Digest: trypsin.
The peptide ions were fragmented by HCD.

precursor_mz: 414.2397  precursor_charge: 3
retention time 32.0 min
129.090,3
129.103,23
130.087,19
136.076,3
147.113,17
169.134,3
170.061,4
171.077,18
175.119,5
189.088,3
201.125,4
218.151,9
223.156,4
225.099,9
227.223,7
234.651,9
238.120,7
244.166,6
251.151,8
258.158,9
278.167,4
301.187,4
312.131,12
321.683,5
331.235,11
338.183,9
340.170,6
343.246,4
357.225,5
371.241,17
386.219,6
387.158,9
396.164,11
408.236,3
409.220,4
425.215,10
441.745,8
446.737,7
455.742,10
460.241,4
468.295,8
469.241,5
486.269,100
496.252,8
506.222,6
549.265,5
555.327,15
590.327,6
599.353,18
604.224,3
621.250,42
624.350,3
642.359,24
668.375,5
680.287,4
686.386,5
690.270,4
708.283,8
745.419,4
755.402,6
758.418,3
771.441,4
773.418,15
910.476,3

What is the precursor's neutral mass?
With 1.00728 as the proton mass, (m/z − 1.00728) × 3 = 1239.697 Da.

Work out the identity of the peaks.
129.103 is y1-H2O | 130.087 is y1-NH3 | 147.113 is y1 | 201.125 is y2-NH3 | 218.151 is y2 | 223.156 is internal-HL-CO | 225.099 is internal-SH | 234.651 is y4(2+) | 251.151 is internal-HL | 258.158 is b2 | 278.167 is y5(2+) | 312.131 is internal-SSH | 321.683 is y6(2+) | 331.235 is y3 | 338.183 is internal-SHL | 343.246 is a3 | 371.241 is b3 | 408.236 is precursor-H2O(3+) | 409.220 is internal-SHLA | 425.215 is internal-LSSH | 446.737 is b8-H2O(2+) | 455.742 is b8(2+) | 468.295 is y4 | 469.241 is b4-NH3 | 486.269 is b4 | 555.327 is y5 | 599.353 is b5 | 624.350 is y6-H2O | 642.359 is y6 | 668.375 is b6-H2O | 686.386 is b6 | 745.419 is a7 | 755.402 is b7-H2O | 773.418 is b7 | 910.476 is b8

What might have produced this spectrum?
RTLDLSSHLAK
Certainty: 99%

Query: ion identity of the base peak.
For m/z 486.269, the assignment is b4: the first 4 residues (RTLD), charge 1+.

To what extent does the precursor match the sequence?
With a calculated m/z of 414.2385, the error comes to +3.0 ppm.

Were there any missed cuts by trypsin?
1; cleavage was missed after R1.